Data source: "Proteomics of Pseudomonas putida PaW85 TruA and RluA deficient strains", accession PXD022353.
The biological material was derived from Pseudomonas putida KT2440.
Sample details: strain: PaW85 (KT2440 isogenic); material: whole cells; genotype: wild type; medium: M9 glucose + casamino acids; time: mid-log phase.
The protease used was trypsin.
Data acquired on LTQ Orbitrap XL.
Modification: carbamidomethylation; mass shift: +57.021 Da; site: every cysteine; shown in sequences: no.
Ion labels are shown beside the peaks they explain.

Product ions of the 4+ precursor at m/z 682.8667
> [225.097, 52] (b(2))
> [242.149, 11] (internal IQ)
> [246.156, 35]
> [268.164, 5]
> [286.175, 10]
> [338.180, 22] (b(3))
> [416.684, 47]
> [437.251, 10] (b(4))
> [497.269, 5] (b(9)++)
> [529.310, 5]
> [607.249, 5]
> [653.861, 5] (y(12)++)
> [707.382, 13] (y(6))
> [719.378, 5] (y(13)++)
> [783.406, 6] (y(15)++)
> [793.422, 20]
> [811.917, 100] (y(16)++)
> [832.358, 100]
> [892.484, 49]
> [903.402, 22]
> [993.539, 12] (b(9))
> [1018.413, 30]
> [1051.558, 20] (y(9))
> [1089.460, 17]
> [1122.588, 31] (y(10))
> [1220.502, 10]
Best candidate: SHLVKEIDALGGAMALATDKSGIQFR, very likely, 90%
Elemental formula: C119H198N34O37S; Monoisotopic mass: 2727.4378 Da; Error: -0.0 ppm; Explained intensity: 45%; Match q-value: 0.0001; Source protein: tRNA uridine 5-carboxymethylaminomethyl modification enzyme MnmG (mnmG, Q88RW8); Order not shown by the fragments: S1-H2, K5-A9, G12-A13, A15-L16, T18-K20, S21-R26
Looks chimeric with: AITISVLQMADAPQDMDAR (3+), giving y(2) 246.16, b(3) 286.18, y(5) 607.25, y(7) 832.36, y(8) 903.40, y(10) 1089.46, y(11) 1220.50